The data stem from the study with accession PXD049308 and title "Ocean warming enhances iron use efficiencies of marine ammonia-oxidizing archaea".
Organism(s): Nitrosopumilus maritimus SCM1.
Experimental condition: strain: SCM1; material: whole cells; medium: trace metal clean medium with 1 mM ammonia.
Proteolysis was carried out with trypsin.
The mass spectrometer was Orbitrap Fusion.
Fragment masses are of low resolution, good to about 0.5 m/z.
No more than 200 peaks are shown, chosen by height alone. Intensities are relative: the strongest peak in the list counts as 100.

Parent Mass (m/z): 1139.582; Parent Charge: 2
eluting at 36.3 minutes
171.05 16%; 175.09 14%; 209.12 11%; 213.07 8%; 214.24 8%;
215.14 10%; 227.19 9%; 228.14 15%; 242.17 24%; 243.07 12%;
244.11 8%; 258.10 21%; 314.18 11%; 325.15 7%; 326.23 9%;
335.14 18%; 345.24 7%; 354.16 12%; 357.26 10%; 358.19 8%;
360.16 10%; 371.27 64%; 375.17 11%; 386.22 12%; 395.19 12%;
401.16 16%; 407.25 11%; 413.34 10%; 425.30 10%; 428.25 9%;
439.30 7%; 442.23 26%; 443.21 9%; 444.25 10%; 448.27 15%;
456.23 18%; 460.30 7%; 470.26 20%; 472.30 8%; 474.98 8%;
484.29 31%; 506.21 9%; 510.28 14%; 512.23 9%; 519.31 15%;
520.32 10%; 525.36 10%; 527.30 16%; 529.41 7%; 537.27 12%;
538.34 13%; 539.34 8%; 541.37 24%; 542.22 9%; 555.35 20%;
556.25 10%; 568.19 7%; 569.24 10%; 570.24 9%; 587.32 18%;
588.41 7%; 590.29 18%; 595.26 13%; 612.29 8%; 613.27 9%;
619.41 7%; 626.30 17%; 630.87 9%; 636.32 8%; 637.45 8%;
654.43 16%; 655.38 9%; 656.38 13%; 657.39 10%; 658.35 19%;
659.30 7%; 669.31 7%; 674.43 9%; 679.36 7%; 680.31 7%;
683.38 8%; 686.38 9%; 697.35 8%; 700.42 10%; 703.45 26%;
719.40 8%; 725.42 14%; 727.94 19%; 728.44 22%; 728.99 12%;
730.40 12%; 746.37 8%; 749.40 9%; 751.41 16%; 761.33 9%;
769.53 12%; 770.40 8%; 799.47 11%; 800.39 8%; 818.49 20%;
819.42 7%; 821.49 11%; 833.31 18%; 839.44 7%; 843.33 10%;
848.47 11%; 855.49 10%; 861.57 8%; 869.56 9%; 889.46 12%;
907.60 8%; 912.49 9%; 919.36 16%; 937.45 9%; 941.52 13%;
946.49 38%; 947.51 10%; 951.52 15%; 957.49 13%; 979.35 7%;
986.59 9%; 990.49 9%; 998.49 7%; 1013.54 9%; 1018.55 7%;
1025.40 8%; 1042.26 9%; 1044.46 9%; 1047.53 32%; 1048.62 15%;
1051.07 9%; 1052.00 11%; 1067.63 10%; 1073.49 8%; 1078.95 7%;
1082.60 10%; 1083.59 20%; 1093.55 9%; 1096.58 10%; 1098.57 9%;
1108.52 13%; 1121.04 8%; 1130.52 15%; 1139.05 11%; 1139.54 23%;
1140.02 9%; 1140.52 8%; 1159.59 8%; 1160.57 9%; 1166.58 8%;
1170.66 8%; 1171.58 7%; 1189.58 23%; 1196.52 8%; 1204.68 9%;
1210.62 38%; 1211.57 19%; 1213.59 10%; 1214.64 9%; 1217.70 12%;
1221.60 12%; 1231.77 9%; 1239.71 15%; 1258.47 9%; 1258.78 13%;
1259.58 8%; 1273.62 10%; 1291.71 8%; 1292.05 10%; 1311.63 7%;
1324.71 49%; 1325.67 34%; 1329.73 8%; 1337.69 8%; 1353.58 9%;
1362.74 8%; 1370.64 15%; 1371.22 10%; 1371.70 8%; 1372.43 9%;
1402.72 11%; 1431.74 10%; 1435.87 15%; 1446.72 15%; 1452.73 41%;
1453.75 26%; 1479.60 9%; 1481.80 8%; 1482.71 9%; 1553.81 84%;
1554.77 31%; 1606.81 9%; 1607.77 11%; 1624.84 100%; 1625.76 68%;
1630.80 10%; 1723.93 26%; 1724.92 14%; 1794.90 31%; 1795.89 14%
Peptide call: LQEIAVATQNYTGADLAALC[+57.0215]R, probability 0.99
Mods: carbamidomethylation on C20 | Theoretical neutral mass: 2277.1423 Da | Intensity explained: 40% | Bond coverage: 19 of 20 | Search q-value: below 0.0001 | Protein match: AAA family ATPase, CDC48 subfamily (Nmar_1223, A9A5W4) | Protein's organism: Nitrosopumilus maritimus | Observed mass: 2277.149 Da | Stretches of unproven order: L1-Q2
Ion assignments:
* 175.09 = y1
* 335.14 = y2
* 448.27 = y3
* 519.31 = y4
* 590.29 = y5
* 703.45 = y6
* 818.49 = y7
* 889.46 = y8
* 946.49 = y9
* 1047.53 = y10
* 1210.62 = y11
* 1324.71 = y12
* 1452.73 = y13
* 1553.81 = y14
* 1624.84 = y15
* 1723.93 = y16
* 1794.90 = y17
* 242.17 = b2
* 371.27 = b3
* 484.29 = b4
* 555.35 = b5
* 654.43 = b6
* 725.42 = b7
* 686.38 = y6-NH3
* 1606.81 = y15-H2O
* 1607.77 = y15-NH3
* 354.16 = b3-NH3
* 537.27 = b5-H2O
* 538.34 = b5-NH3
* 636.32 = b6-H2O
* 637.45 = b6-NH3
* 937.45 = b9-NH3
* 1130.52 = p-H2O++
* 556.25 = b5 isotope
* 655.38 = b6 isotope
* 819.42 = y7 isotope
* 947.51 = y9 isotope
* 1048.62 = y10 isotope
* 1211.57 = y11 isotope
* 1325.67 = y12 isotope
* 1453.75 = y13 isotope
* 1554.77 = y14 isotope
* 1625.76 = y15 isotope
* 1724.92 = y16 isotope
* 1795.89 = y17 isotope